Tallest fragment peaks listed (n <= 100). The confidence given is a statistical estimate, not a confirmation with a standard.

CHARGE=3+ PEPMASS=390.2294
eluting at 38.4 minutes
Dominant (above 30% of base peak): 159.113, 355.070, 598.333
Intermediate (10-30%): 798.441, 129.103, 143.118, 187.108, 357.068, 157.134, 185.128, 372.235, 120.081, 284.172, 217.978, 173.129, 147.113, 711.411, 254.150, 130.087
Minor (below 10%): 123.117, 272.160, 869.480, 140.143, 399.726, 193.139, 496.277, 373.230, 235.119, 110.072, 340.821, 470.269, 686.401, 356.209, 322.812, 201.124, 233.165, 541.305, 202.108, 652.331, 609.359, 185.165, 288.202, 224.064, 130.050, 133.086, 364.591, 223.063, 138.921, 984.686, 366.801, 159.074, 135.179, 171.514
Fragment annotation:
110.072,H immonium
129.103,y1-H2O
130.087,y1-NH3
147.113,y1
159.113,a2
187.108,b2
254.150,internal-LAS-H2O
272.160,internal-LAS
284.172,y2
356.209,y7 2+
399.726,y8 2+
470.269,y4
541.305,y5
598.333,y6
711.411,y7
798.441,y8
869.480,y9
Candidates, best first:
* SVLASLGASVHK	near certain
Modified residues: none
Molecular formula: C51H89N15O16
Theoretical neutral mass: 1167.6612 Da
Cleavages seen: 9 of 11
Organism: Homo sapiens
Neutral mass: 1167.666 Da

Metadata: The sample originates from Homo sapiens. Proteins were proteolysed with trypsin. Instrument = Q Exactive; fragmentation = HCD.